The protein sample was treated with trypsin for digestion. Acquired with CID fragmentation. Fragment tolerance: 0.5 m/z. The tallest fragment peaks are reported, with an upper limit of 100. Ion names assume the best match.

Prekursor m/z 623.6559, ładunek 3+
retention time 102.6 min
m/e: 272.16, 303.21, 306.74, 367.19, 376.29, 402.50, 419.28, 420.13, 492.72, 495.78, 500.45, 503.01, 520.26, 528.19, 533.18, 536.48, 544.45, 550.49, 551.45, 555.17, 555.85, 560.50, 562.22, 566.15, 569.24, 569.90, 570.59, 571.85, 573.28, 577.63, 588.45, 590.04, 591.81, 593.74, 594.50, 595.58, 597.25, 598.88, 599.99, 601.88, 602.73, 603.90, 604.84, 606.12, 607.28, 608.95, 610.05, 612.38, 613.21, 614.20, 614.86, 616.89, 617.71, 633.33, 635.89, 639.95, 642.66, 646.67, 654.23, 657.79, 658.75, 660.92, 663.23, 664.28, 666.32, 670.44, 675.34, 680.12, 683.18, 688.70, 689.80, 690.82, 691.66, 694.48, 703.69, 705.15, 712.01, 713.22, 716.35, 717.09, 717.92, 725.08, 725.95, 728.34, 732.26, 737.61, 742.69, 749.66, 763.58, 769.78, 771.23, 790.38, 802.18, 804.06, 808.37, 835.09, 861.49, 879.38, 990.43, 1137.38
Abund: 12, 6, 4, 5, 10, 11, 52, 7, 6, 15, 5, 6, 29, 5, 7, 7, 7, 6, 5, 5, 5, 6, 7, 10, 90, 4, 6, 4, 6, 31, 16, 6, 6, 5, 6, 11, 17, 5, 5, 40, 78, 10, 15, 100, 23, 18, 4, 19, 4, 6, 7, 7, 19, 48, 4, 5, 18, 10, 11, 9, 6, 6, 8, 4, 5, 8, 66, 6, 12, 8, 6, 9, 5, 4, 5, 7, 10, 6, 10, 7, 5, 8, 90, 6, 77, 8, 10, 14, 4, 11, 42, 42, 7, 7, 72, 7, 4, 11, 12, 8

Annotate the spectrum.
y2 +PR = 272.16 | y3 +F = 419.28 | y4 +T = 520.26 | y5 +I = 633.33 | y6 +V = 732.26 | y7 +F = 879.38 | y13++ = 769.78 | b3 +(+229.16)-TNQ = 573.28 | b7 = 990.43 | b8 +F = 1137.38 | b10++ +VI = 675.34 | b11++ +T = 725.95 | b4-NH3 = 716.35 | b12-H2O++ = 790.38 | a1 = 303.21 | b7++ or y8-H2O++ = 495.78 | b8++ or y10++ = 569.24 | p-H2O+++ = 617.71 | y3 isotope = 420.13

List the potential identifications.
1) (+229.16)-TNQC(+57.02)AGEFVITFPR (prob. 0.99)

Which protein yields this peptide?
Lysine-specific demethylase 5B (Kdm5b, Q80Y84), residues 571 to 584; number of other genes with the same peptide: 2.